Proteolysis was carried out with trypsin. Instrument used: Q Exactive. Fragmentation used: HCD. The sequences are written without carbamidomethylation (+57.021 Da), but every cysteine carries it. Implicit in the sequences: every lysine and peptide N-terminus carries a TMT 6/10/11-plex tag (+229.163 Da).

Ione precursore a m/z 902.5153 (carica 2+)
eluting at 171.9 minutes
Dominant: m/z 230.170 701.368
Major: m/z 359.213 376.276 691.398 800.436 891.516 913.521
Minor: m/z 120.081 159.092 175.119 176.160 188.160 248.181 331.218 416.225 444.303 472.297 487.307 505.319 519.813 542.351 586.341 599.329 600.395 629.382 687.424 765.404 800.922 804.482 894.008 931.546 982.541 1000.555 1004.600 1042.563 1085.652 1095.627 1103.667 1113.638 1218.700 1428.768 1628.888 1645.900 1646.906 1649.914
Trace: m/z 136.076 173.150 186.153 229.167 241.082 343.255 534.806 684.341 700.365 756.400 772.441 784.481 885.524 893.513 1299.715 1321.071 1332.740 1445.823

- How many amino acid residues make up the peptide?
  It has 11 residues.

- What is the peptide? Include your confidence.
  {"ELNDVISIWEK": "almost certain, 99%"}

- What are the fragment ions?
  {"imm W": 159.092, "tag ion": 230.170, "a1": 331.218, "b1": 359.213, "y1": 376.276, "a2": 444.303, "b2": 472.297, "y2-H2O": 487.307, "y2": 505.319, "b3": 586.341, "b4-NH3": 684.341, "y3": 691.398, "b4": 701.368, "a5": 772.441, "b5": 800.436, "y4": 804.482, "a6": 885.524, "y5": 891.516, "precursor-H2O²⁺": 893.513, "precursor-NH3²⁺": 894.008, "b6": 913.521, "b7-H2O": 982.541, "b7": 1000.555, "y6": 1004.600, "y7-H2O": 1085.652, "b8-H2O": 1095.627, "y7": 1103.667, "b8": 1113.638, "y8": 1218.700, "b9": 1299.715, "y9": 1332.740, "b10": 1428.768, "y10": 1445.823}

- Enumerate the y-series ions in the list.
  y1, y2, y3, y4, y5, y6, y7, y8, y9 and y10.